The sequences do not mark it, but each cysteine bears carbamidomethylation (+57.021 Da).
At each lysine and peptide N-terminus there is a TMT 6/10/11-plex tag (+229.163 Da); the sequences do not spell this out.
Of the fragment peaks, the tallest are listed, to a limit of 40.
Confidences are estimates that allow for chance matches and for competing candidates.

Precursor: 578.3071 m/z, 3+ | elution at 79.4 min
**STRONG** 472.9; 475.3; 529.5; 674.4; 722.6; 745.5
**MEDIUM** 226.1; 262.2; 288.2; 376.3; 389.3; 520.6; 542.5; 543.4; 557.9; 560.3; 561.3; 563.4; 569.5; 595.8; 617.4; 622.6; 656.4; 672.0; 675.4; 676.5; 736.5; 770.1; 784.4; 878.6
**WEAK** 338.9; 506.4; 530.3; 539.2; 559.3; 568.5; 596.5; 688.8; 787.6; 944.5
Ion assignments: -
Likeliest peptide: unidentified

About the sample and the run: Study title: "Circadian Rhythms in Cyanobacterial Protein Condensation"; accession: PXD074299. The analysed material came from Synechococcus elongatus PCC 7942 = FACHB-805. Sample details: strain: PCC 7942; time: dawn; extract: soluble supernatant fraction. The sample was digested using trypsin. Instrument: Orbitrap Fusion Lumos, CID. MS2 resolution: low (0.5 m/z tolerance).